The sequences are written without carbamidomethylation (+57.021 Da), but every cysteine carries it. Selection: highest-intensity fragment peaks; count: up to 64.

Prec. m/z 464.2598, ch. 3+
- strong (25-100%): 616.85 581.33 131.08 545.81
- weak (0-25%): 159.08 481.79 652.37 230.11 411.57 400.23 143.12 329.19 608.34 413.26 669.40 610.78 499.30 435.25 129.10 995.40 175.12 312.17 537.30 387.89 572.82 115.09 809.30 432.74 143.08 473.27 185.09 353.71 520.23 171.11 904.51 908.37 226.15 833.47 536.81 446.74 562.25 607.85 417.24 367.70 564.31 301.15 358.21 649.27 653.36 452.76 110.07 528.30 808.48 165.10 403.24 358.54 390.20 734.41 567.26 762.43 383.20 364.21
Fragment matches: 175.12 -> y_1; 329.19 -> y_3; 165.10 -> y_3 2+; 400.23 -> y_4; 499.30 -> y_5; 669.40 -> y_7; 413.26 -> y_8 2+; 481.79 -> y_9 2+; 545.81 -> y_10 2+; 581.33 -> y_11 2+; 387.89 -> y_11 3+; 616.85 -> y_12 2+; 411.57 -> y_12 3+; 652.37 -> y_13 2+; 435.25 -> y_13 3+; 159.08 -> b_2; 230.11 -> b_3; 301.15 -> b_4; 390.20 -> b_8 2+; 446.74 -> b_9 2+; 312.17 -> y_3-NH3; 383.20 -> y_4-NH3; 808.48 -> y_8-NH3; 473.27 -> y_9-NH3 2+; 537.30 -> y_10-NH3 2+; 572.82 -> y_11-NH3 2+; 608.34 -> y_12-NH3 2+; 131.08 -> a_2; 115.09 -> internal AA-CO; 143.08 -> internal AA; 143.12 -> internal GL-CO; 171.11 -> internal GL; 110.07 -> immonium H
Candidate: SAAAQHRGLVAPGR
Est. probability: 99%
Mass error: -1.0 ppm; Explained intensity: 85%; Backbone bonds with an ion: 12 of 13; Precursor neutral mass: 1389.758 Da

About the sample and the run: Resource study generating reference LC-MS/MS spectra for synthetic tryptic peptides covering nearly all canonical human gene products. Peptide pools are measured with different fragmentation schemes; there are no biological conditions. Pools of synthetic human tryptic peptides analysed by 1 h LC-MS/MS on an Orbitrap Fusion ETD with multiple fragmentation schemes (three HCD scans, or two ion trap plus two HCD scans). Recorded for this sample: run type: standard. Peptide fragmentation: HCD. Source: synthetic peptides.